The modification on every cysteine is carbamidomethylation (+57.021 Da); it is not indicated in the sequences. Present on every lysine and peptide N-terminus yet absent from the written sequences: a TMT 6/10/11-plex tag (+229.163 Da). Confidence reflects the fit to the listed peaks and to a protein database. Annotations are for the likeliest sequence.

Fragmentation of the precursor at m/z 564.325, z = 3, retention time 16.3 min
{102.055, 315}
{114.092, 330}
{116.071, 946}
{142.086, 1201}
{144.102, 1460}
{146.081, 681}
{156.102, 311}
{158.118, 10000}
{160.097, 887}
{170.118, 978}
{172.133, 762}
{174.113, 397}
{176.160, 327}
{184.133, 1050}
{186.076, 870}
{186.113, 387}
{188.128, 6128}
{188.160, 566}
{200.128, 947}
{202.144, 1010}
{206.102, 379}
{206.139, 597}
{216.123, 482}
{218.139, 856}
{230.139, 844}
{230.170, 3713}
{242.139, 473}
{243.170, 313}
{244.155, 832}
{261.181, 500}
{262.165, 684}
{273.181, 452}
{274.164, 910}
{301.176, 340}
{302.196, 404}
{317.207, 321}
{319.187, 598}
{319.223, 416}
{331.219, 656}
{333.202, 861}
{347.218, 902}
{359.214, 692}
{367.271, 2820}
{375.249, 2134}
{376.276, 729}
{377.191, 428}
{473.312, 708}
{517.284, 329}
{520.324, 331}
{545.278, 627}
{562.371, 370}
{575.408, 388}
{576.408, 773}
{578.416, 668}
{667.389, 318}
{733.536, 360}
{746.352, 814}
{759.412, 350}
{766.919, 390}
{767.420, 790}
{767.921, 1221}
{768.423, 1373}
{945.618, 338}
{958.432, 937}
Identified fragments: 230.170: cleaved tag, 367.271: y2^2, 958.432: b7, 746.352: b5, 376.276: y1, 473.312: y4^2, 359.214: b1, 331.219: a1, 545.278: b3, 733.536: y2, 945.618: y4, 517.284: a3, 102.055: immonium E
Assignment: EGESNPDKK (prob. 0.90)
Monoisotopic mass: 1689.9506 Da | Bond coverage: 5 of 8 | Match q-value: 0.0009 | From protein: E3 ubiquitin-protein ligase UBR5 (Ubr5, Q80TP3) | Position in protein: 332-340 | Organism: Mus musculus

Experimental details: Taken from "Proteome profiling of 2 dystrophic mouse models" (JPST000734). Sample: Mus musculus. Sample details: strain: C57BL/6 background; material: tibialis anterior muscle; health: mixed: healthy and Duchenne muscular dystrophy models; time: 80 weeks of age; multiplexed genotypes: wild type, mdx, mdx52 (3 mice each); fraction: IEF fraction 58. Proteolysis was carried out with trypsin. Fragment spectra were generated by HCD and measured on Q Exactive.